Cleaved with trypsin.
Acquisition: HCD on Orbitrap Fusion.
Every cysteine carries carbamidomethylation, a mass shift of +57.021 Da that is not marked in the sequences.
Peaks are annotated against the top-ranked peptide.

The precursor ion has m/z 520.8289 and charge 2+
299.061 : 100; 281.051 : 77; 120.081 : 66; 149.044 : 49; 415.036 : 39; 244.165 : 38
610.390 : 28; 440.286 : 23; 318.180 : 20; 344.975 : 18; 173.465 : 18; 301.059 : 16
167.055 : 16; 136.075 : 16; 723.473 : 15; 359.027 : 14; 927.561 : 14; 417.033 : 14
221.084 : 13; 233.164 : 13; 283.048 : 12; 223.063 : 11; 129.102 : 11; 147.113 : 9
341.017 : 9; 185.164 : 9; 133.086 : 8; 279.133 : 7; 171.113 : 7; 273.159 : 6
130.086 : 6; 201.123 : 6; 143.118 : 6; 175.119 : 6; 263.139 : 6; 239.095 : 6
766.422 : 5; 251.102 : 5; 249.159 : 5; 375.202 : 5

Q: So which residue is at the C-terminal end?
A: K = lysine.

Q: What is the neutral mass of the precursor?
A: Using (m/z − 1.00728) × 2, the mass is 1039.643 Da.

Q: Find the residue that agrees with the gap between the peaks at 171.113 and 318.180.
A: Difference 147.067, in line with phenylalanine (F) (residue mass 147.068).

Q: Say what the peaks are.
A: 147.113 is y1; 244.165 is y2; 440.286 is y4; 610.390 is y6; 723.473 is y7; 927.561 is y9; 171.113 is b2; 318.180 is b3; 129.102 is y1-H2O; 130.086 is y1-NH3; 143.118 is a2; 375.202 is int GFLG; 120.081 is immonium F

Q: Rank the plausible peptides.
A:
- LGFLGIPVPK, probability 0.99